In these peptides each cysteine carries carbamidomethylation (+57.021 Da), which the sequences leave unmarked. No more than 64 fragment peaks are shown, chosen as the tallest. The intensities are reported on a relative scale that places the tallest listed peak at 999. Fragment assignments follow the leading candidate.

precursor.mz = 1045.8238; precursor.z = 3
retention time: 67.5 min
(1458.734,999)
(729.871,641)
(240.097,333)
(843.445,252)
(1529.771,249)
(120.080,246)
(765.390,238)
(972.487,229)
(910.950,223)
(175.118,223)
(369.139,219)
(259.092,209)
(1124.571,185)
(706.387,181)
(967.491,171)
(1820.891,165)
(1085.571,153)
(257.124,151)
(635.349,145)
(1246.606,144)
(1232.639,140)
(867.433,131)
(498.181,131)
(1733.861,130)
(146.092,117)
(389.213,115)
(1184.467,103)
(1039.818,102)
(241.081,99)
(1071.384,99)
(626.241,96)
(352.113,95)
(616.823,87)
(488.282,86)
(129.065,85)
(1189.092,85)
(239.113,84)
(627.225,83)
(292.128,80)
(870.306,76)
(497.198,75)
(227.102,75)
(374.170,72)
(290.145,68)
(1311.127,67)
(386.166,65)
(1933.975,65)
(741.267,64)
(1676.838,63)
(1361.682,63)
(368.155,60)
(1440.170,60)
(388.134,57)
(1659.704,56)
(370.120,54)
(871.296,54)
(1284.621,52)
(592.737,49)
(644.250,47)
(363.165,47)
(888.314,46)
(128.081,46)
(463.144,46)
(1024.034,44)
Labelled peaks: 175.118 -> y1, 290.145 -> y2, 389.213 -> y3, 488.282 -> y4, 635.349 -> y5, 706.387 -> y6, 843.445 -> y7, 972.487 -> y8, 1085.571 -> y9, 1232.639 -> y10, 616.823 -> y10++, 1361.682 -> y11, 1458.734 -> y12, 729.871 -> y12++, 1529.771 -> y13, 765.390 -> y13++, 1676.838 -> y14, 1733.861 -> y15, 867.433 -> y15++, 1820.891 -> y16, 910.950 -> y16++, 1933.975 -> y17, 967.491 -> y17++, 1024.034 -> y18++, 1124.571 -> y21++, 1189.092 -> y22++, 1246.606 -> y23++, 1311.127 -> y24++, 1440.170 -> y26++, 257.124 -> b2, 386.166 -> b3, 644.250 -> b5, 888.314 -> b7, 239.113 -> b2-H2O, 240.097 -> b2-NH3, 368.155 -> b3-H2O, 369.139 -> b3-NH3, 497.198 -> b4-H2O, 498.181 -> b4-NH3, 626.241 -> b5-H2O, 627.225 -> b5-NH3, 741.267 -> b6-H2O, 870.306 -> b7-H2O, 871.296 -> b7-NH3, 1071.384 -> b10-H2O, 1184.467 -> b11-H2O, 1659.704 -> b16-H2O, 1039.818 -> p-H2O+++, 227.102 -> int(PE), 241.081 -> int(EE-H2O), 259.092 -> int(EE), 292.128 -> int(SGF), 363.165 -> int(SGFA), 374.170 -> int(PEF), 388.134 -> int(EEE), 120.080 -> imm F
Candidates, best first:
1. QQEEEN[+0.9840]EGGSILSGFAPEFLEHAFVVDR, 98%
PTMs: deamidation on N6
Elemental formula: C138H203N35O49
Theoretical neutral mass: 3134.4469 Da
Mass error: +0.9 ppm
Matched intensity: 94%
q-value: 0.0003
From protein: Glycinin G3 (GY3, P11828)
Residues: 209-236

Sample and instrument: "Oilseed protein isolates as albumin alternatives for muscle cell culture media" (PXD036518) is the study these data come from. Recorded for this sample: organism: Glycine max; material: soybean protein isolate; extract: alkaline extraction, acid precipitation, soluble at pH 7.2, ultrafiltration 3 kDa. Digestion protease: trypsin. Recorded with HCD fragmentation (instrument: Orbitrap Exploris 480).